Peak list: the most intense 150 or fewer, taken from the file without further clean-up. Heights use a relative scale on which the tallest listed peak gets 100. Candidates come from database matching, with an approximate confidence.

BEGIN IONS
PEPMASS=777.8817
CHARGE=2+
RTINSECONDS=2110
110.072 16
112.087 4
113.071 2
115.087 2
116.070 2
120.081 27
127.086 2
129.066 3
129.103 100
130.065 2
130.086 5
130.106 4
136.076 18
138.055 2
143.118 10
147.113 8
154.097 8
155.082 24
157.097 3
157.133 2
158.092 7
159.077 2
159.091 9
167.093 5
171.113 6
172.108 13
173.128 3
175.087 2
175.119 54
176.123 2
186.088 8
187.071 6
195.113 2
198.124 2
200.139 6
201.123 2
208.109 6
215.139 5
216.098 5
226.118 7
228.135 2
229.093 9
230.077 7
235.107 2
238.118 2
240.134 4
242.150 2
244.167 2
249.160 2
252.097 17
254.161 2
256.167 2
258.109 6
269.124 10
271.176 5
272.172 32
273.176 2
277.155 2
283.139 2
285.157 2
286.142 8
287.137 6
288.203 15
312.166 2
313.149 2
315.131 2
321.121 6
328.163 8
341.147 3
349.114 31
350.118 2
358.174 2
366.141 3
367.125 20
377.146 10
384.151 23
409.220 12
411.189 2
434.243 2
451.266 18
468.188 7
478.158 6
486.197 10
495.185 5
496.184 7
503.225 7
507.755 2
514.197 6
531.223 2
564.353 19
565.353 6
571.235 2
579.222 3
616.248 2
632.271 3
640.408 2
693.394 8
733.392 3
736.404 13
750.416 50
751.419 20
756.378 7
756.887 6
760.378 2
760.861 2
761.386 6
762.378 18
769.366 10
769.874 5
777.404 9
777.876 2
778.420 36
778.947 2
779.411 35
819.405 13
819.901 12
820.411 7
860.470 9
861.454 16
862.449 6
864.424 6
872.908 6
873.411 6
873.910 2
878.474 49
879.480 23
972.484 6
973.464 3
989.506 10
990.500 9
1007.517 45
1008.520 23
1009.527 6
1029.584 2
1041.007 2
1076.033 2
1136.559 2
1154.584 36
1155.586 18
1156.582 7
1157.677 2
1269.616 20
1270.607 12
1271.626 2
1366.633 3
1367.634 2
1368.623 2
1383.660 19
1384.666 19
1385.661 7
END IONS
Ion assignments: y1 +R 175.119; y2 +L 288.203; y3 +Y 451.266; y4 +L 564.353; y5 +E 693.394; y6 +G 750.416; y7 +Q 878.474; y8 +E 1007.517; y9 +F 1154.584; y10 +D 1269.616; y11 +N 1383.660; b1 +(carb)-K 172.108; y1-NH3 158.092; y2-NH3 271.176; y3-NH3 434.243; y6-NH3 733.392; y7-H2O 860.470; y7-NH3 861.454; y8-H2O 989.506; y11-NH3 1366.633; b2-NH3 269.124; b3-NH3 384.151; b4-NH3 531.223; p-NH3^2+ 769.366; internal GE-CO 159.077; internal QG 186.088; internal GE 187.071; internal ND 230.077; internal LY-CO 249.160; internal EQ 258.109; internal LY 277.155; internal EQG 315.131; internal NDF 377.146; immonium R-NH3 112.087; immonium F 120.081; immonium Y 136.076; y1 13C 176.123; y4 13C 565.353; y6 13C 751.419; p-NH3^2+ 13C 769.874; y7 13C 879.480; y8 13C 1008.520; y8 13C2 1009.527; y9 13C 1155.586; y9 13C2 1156.582; y11-NH3 13C 1367.634; y11 13C 1384.666; y11 13C2 1385.661
Plausible peptides:
* (carb)-KNDFEQGELYLR	high
PTMs: carbamylation on the N-terminus
Theoretical neutral mass: 1553.7474 Da
Cleavages seen: 11 of 11
Protein match: Serine beta-lactamase-like protein LACTB, mitochondrial (LACTB, P83111)
Species: Homo sapiens
Neutral mass: 1553.749 Da

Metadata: The material is from Homo sapiens. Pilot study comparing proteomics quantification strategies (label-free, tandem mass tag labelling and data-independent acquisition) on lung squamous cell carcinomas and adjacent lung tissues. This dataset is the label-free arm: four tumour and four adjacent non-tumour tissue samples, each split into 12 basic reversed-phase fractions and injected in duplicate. Digestion was done with trypsin. These are HCD spectra.